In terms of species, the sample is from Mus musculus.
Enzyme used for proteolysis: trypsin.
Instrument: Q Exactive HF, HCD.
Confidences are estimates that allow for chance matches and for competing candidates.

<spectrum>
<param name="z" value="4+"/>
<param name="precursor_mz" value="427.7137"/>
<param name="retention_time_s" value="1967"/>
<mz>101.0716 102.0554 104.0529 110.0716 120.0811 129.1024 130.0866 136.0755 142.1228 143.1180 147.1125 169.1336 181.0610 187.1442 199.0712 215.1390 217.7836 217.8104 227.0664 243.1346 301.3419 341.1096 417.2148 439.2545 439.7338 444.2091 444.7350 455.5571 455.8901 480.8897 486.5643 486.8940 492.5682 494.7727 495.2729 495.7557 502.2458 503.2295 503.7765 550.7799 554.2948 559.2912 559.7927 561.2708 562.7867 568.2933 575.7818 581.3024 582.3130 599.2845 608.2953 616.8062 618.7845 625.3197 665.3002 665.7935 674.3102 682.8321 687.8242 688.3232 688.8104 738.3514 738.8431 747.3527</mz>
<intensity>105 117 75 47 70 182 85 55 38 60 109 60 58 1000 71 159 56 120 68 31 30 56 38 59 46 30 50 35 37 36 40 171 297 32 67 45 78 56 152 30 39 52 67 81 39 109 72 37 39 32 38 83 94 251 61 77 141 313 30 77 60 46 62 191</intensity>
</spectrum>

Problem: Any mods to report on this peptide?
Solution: None to report.

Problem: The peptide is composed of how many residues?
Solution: 14 residues long.

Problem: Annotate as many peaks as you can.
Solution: y1 +K (147.1125); y7(2+) (439.2545); y8(2+) +E (503.7765); y9(2+) +E (568.2933); y10(2+) +N (625.3197); y10(3+) (417.2148); y11(2+) +D (682.8321); y11(3+) (455.5571); y12(2+) +E (747.3527); b2 +TL (215.1390); y1-H2O (129.1024); y1-NH3 (130.0866); y8-H2O(2+) (494.7727); y9-H2O(2+) (559.2912); y10-NH3(2+) (616.8062); y12-H2O(2+) (738.3514); y12-NH3(2+) (738.8431); a2 (187.1442); LE internal (243.1346); imm E (102.0554); imm M (104.0529); y11(3+) 13C (455.8901); y9-H2O(2+) 13C (559.7927)

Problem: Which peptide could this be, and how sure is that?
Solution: TLEDNEERMSRLSK
Match confidence: 99%